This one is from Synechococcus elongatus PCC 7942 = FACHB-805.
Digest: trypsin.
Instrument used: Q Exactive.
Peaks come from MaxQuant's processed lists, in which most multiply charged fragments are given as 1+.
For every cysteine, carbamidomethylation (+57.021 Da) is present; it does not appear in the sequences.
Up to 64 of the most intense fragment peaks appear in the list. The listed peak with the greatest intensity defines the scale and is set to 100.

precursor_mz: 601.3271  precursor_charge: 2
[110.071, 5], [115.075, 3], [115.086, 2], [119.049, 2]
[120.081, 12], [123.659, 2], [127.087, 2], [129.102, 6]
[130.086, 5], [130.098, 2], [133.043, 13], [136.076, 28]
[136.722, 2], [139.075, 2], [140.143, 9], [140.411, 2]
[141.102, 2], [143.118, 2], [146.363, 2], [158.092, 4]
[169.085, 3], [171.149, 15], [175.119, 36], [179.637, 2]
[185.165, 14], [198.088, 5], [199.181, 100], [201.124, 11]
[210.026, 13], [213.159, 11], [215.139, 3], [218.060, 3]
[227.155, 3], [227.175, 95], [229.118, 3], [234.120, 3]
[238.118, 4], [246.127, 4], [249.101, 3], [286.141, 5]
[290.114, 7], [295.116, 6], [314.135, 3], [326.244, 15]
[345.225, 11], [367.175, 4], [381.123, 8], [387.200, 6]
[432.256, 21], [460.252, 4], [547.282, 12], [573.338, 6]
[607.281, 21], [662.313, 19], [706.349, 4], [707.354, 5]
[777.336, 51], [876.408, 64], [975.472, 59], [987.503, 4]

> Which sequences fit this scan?
ILVVDDDSAVR - almost certain

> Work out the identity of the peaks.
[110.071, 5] ?, [115.075, 3] ?, [115.086, 2] ?, [119.049, 2] ?
[120.081, 12] ?, [123.659, 2] ?, [127.087, 2] ?, [129.102, 6] ?
[130.086, 5] ?, [130.098, 2] ?, [133.043, 13] ?, [136.076, 28] ?
[136.722, 2] ?, [139.075, 2] ?, [140.143, 9] ?, [140.411, 2] ?
[141.102, 2] ?, [143.118, 2] ?, [146.363, 2] ?, [158.092, 4] y1-NH3
[169.085, 3] ?, [171.149, 15] ?, [175.119, 36] y1, [179.637, 2] ?
[185.165, 14] internal LV-CO, [198.088, 5] ?, [199.181, 100] a2, [201.124, 11] ?
[210.026, 13] ?, [213.159, 11] internal LV, [215.139, 3] ?, [218.060, 3] ?
[227.155, 3] ?, [227.175, 95] b2, [229.118, 3] ?, [234.120, 3] ?
[238.118, 4] ?, [246.127, 4] ?, [249.101, 3] ?, [286.141, 5] ?
[290.114, 7] ?, [295.116, 6] ?, [314.135, 3] ?, [326.244, 15] b3
[345.225, 11] y3, [367.175, 4] ?, [381.123, 8] ?, [387.200, 6] ?
[432.256, 21] y4, [460.252, 4] ?, [547.282, 12] y5, [573.338, 6] ?
[607.281, 21] ?, [662.313, 19] y6, [706.349, 4] ?, [707.354, 5] ?
[777.336, 51] y7, [876.408, 64] y8, [975.472, 59] y9, [987.503, 4] ?

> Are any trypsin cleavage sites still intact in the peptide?
It has none.